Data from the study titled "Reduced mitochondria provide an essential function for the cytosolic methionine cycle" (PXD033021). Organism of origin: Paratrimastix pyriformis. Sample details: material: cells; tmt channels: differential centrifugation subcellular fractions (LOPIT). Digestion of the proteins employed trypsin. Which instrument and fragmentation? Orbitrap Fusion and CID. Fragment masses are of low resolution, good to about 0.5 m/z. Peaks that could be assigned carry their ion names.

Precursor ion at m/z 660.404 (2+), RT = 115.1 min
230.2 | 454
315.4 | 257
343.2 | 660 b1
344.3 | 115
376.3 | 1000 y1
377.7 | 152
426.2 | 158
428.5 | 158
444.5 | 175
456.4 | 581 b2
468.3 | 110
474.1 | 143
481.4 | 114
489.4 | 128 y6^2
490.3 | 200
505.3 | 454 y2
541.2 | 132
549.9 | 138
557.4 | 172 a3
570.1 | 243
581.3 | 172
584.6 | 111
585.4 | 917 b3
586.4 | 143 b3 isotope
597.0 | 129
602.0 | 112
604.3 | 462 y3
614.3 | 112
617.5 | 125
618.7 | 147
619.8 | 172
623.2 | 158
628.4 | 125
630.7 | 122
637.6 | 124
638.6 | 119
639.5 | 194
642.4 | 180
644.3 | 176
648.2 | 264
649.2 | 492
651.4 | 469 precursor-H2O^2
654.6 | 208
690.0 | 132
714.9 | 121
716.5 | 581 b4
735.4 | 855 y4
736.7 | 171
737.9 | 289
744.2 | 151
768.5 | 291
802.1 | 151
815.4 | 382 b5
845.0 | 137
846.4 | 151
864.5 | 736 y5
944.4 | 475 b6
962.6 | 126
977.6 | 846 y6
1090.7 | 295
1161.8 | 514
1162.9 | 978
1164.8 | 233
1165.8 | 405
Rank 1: [TMT6plex]-LLEMVEK[TMT6plex]
Certainty: 99%
Elemental formula: C54[13C]8H108N10[15N]2O16S | Calculated monoisotopic mass: 1318.7936 Da | Share of listed intensity explained: 47% | Bond coverage: 6 of 6 | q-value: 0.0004 | Protein match: Uncharacterized protein (PAPYR_7992, A0ABQ8UBM4)